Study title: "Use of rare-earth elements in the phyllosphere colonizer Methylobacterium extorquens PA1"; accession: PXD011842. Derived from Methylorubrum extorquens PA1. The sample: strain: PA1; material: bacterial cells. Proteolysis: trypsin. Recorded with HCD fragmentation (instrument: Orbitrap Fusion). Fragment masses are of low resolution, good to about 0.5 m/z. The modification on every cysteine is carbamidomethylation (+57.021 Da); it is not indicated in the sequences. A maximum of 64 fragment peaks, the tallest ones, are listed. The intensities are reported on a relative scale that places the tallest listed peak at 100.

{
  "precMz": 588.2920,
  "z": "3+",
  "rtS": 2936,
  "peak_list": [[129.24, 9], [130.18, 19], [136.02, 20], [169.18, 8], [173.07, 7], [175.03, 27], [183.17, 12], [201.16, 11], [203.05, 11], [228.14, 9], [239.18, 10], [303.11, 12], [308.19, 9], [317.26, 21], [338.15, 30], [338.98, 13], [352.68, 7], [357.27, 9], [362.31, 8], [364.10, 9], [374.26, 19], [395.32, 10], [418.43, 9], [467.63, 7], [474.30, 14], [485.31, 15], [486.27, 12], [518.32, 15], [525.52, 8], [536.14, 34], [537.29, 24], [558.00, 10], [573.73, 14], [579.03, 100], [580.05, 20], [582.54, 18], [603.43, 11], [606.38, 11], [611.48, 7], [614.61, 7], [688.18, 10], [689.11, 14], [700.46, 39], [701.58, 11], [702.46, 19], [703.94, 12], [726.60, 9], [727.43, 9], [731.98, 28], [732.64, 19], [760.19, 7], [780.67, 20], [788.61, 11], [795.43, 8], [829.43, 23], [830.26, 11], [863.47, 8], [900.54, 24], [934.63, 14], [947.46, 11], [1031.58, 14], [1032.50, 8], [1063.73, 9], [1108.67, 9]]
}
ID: THVPTPVMAEYYAQR
P(correct): 0.99
Close rivals: -
Mods: none; Formula: C79H119N21O23S; Calculated mass: 1761.8508 Da; Precursor mass error: +1.9 ppm; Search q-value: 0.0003; Residues whose order the peaks leave open: T1-H2, P4-T5
Fragment matches:
  175.03 y1 +R
  303.11 y2 +Q
  374.26 y3 +A
  700.46 y5 +YY
  829.43 y6 +E
  900.54 y7 +A
  1031.58 y8 +M
  614.61 y10(2+) +PV
  239.18 b2 +TH
  338.15 b3 +V
  536.14 b5 +PT
  317.26 b6(2+) +P
  732.64 b7 +V
  863.47 b8 +M
  934.63 b9 +A
  467.63 b9(2+)
  1063.73 b10 +E
  357.27 y3-NH3
  518.32 b5-H2O
  582.54 parent-H2O(3+)
  136.02 Imm-Y
  701.58 y5+i
  830.26 y6+i
  1032.50 y8+i